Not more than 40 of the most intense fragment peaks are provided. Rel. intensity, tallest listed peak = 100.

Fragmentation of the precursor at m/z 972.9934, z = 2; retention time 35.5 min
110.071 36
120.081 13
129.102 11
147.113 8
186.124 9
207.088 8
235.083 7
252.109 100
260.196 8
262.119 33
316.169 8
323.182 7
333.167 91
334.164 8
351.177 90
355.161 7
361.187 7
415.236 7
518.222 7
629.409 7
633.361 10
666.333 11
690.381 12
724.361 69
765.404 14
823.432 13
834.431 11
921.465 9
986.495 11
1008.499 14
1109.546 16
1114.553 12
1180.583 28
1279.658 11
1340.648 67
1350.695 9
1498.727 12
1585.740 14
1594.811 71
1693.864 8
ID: HNVPFAVATSSGSGPFELK
Estimated probability: 0.99
Could also be: none in contention
Chemical formula: C88H133N23O27
Monoisotopic mass: 1943.9741 Da
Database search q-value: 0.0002
Species: Equus caballus
Order not shown by the fragments: H1-N2, P4-F5, G12-S13, P15-E17
Assignments: b2 at 252.109, b3-H2O at 333.167, b3 at 351.177, y16 at 1594.811, immonium H at 110.071, y12 at 1180.583, y11 at 1109.546, y10 at 1008.499, b7 at 765.404, immonium F at 120.081, y6 at 690.381, b6 at 666.333, y1-H2O at 129.102, y8 at 834.431, y13 at 1279.658, y5 at 633.361, y9 at 921.465, y14 at 1350.695, y2 at 260.196, y1 at 147.113, y17 at 1693.864, b2-NH3 at 235.083, internal VPFA at 415.236, a3 at 323.182

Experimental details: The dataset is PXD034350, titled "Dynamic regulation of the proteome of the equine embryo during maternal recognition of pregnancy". Taxonomy: Equus caballus. The study examines how the proteome and transcriptome of the equine embryo change during maternal recognition of pregnancy. Embryos were collected by uterine flushing from mares on days 10 to 13 after ovulation, and proteins were compared mainly between small (≤5 mm) and large (≥7 mm) embryos. Peptides were produced with trypsin as the protease. Recorded with HCD fragmentation (instrument: Q Exactive HF).